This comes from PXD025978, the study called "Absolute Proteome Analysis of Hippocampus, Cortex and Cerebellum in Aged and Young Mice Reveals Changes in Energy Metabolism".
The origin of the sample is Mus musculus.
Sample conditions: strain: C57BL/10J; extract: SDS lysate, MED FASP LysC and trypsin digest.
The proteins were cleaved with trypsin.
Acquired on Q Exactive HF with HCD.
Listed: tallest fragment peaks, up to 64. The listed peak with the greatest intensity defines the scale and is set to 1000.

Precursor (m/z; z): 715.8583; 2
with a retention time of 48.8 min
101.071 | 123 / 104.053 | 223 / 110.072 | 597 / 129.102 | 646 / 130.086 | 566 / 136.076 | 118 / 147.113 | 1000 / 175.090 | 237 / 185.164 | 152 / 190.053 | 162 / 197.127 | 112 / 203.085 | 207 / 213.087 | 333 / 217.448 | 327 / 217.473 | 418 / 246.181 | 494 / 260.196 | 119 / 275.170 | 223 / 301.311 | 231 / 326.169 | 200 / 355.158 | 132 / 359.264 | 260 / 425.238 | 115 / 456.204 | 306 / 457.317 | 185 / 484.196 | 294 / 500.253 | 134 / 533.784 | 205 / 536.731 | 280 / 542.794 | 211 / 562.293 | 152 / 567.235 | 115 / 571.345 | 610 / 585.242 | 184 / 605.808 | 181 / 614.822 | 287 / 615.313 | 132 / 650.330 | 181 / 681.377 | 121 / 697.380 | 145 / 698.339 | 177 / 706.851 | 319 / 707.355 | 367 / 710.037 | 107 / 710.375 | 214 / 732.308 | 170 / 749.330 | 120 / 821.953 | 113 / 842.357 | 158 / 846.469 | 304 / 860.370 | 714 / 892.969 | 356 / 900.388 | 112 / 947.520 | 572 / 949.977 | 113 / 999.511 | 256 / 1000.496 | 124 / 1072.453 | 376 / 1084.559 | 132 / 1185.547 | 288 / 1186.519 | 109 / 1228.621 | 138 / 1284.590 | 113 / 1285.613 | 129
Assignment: MASGHTFQPDLVK
Confidence: 0.99
Mods: none
Elemental formula: C63H99N17O19S
Calculated monoisotopic mass: 1429.7024 Da
Error: -0.2 ppm
Bond coverage: 10 of 12
From protein: Acetoacetyl-CoA synthetase (Aacs, Q9D2R0)
Residues: 589-601
Ion assignments: Imm-Q (101.07); Imm-M (104.05); Imm-H (110.07); y1-H2O (129.10); y1-NH3 (130.09); y1 (147.11); a2 (175.09); b2 (203.09); internal-PD (213.09); y2 (246.18); internal-PDL (326.17); y3 (359.26); internal-PDLV (425.24); a5 (456.20); b5 (484.20); y9-H2O^2+ (533.78); b10^2+ (536.73); y9^2+ (542.79); y10-H2O^2+ (562.29); b6-H2O (567.24); y5 (571.35); b6 (585.24); y11-H2O^2+ (605.81); y11^2+ (614.82); y12^2+ (650.33); precursor-H2O^2+ (706.85); precursor-NH3^2+ (707.36); b7 (732.31); b8-H2O (842.36); y7 (846.47); b8 (860.37); y8 (947.52); b10 (1072.45); y9 (1084.56); b11 (1185.55); y11 (1228.62); b12 (1284.59)